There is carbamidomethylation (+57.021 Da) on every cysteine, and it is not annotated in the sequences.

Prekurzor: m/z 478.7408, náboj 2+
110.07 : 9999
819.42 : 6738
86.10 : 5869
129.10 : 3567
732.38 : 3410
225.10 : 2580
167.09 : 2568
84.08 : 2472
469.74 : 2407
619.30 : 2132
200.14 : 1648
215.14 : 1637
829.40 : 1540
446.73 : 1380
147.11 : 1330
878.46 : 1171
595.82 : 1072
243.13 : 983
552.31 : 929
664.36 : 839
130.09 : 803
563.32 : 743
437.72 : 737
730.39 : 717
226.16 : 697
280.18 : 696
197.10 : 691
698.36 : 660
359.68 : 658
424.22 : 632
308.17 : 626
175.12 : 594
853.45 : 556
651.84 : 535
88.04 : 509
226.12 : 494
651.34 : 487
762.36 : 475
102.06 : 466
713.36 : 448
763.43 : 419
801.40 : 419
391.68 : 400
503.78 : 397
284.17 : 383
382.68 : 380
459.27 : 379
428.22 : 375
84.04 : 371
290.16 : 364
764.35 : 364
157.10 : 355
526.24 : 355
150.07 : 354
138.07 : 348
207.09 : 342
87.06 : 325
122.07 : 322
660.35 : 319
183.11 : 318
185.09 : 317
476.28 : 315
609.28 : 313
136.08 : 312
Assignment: unknown
Neutral mass: 955.467 Da

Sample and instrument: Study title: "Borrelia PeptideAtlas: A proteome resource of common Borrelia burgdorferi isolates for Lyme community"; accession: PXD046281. The sample was sourced from Borreliella burgdorferi. The sample: run type: fraction series; strain: B31-5A4; extract: total proteome, high pH reversed-phase fractionation; fraction: fraction 9.